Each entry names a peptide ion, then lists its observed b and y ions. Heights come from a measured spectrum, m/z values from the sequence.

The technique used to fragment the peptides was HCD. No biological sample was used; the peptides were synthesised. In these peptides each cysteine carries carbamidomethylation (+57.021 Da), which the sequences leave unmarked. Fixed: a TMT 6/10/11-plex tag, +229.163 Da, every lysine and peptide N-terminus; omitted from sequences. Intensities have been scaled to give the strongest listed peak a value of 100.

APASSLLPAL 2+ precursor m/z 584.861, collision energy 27
	203.14 ... 3 "y2"
	300.19 ... 100 "y3"
	413.28 ... 4 "y4"
	556.33 ... 1 "b4"
	643.36 ... 9 "b5"
	756.45 ... 32 "b6"
	868.51 ... 4 "y9"
	869.53 ... 99 "b7"

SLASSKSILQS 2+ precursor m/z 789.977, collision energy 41
	234.11 ... 6 "y2"
	317.20 ... 78 "b1"
	430.29 ... 54 "b2"
	501.32 ... 43 "b3"
	516.83 ... 36 "b6^2"
	560.34 ... 100 "b7^2"
	588.36 ... 34 "b4"
	616.88 ... 48 "b8^2"
	673.43 ... 22 "b9^2"
	675.39 ... 17 "b5"
	737.46 ... 12 "b10^2"
	904.57 ... 5 "y6"
	1032.65 ... 4 "b6"
	1078.63 ... 10 "y8"
	1149.67 ... 6 "y9"

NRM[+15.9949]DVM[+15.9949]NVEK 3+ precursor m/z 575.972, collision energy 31
	250.66 ... 6 "b2^2"
	324.18 ... 5 "b3^2"
	376.28 ... 33 "y1"
	381.69 ... 100 "b4^2"
	431.23 ... 11 "b5^2"
	433.24 ... 4 "y5^2"
	504.74 ... 11 "b6^2"
	505.32 ... 79 "y2"
	561.77 ... 15 "b7^2"
	604.39 ... 24 "y3"
	611.30 ... 13 "b8^2"
	675.82 ... 8 "b9^2"
	718.43 ... 26 "y4"
	762.38 ... 4 "b4"
	865.47 ... 9 "y5"
	964.53 ... 26 "y6"
	1079.56 ... 3 "y7"